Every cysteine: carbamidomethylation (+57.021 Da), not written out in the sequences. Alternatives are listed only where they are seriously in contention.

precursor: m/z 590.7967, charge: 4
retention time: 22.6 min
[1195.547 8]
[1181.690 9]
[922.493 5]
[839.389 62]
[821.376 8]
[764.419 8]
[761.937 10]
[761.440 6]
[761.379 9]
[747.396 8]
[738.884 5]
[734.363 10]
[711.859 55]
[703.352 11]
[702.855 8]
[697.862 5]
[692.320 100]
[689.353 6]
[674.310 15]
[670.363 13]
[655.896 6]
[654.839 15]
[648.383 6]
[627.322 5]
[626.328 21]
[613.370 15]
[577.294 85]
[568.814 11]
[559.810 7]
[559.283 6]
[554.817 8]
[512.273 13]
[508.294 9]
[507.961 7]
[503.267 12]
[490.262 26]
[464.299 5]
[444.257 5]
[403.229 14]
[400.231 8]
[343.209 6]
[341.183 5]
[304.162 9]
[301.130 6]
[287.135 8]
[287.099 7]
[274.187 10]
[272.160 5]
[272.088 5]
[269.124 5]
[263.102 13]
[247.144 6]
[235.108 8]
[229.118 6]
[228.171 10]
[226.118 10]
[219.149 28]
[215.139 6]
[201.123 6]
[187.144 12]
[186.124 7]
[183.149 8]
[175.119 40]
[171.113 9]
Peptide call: VKVHYHGTTIDGNVFDSSVER
Reliability: near certain
Other possibilities: none
Modified residues: none; Error: +0.9 ppm; Intensity explained: 75%; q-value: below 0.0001; Taxon: Aliivibrio salmonicida; Observed mass: 2359.158 Da; Order not shown by the fragments: V1-K2, V3-H4, Y5-H6, G7-T8
Assigned peaks:
175.119 y1
304.162 y2
403.229 y3
490.262 y4
577.294 y5
692.320 y6
839.389 y7
228.171 b2
464.299 b4
764.419 b6
922.493 b8
512.273 b9^2
568.814 b10^2
626.328 b11^2
654.839 b12^2
711.859 b13^2
287.135 y2-NH3
559.283 y5-H2O
674.310 y6-H2O
821.376 y7-H2O
747.396 b6-NH3
503.267 b9-H2O^2
559.810 b10-H2O^2
702.855 b13-H2O^2
703.352 b13-NH3^2
187.144 int(TI-CO)
201.123 int(ID-CO)
215.139 int(TI)
219.149 int(VF-CO)
229.118 int(ID)
235.108 int(FD-CO)
247.144 int(VF)
263.102 int(FD)
287.099 int(DGN)
301.130 int(HY)

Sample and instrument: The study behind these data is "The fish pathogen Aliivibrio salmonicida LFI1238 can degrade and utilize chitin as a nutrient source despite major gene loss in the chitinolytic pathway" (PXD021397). Taxon: Aliivibrio salmonicida LFI1238. Conditions of this sample: strain: LFI1238; medium: minimal medium with 1% beta-chitin as sole carbon source; time: mid-exponential phase. The sample was digested using trypsin. Measured on Q Exactive (HCD).